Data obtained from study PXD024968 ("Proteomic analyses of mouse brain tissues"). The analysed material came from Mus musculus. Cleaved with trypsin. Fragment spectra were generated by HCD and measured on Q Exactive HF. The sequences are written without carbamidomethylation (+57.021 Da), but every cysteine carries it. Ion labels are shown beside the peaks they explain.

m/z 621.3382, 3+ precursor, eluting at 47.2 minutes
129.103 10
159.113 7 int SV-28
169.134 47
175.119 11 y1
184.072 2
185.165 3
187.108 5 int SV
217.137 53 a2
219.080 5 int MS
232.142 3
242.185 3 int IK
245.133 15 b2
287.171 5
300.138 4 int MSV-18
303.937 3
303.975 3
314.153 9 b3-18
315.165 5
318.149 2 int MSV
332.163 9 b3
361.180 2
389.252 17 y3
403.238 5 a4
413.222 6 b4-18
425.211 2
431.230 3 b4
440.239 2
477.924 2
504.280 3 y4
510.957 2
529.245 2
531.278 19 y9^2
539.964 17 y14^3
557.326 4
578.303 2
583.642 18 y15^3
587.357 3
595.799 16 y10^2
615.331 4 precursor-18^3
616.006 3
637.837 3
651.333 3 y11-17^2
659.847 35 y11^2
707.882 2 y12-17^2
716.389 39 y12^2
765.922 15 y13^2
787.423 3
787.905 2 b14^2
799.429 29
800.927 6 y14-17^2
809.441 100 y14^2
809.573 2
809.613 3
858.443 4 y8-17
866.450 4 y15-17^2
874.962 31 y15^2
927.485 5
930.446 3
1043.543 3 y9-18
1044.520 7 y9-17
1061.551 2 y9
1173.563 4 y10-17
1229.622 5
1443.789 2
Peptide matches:
#1 IMSVIKEWGTGRDTLR (prob. 0.99)
Precursor mass error: +2.6 ppm
Bonds covered: 11 of 15
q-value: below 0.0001
Protein: Sarcoplasmic/endoplasmic reticulum calcium ATPase 1 (Atp2a1, Q8R429)
Location: 545-560
Order taken from the database: W8-R12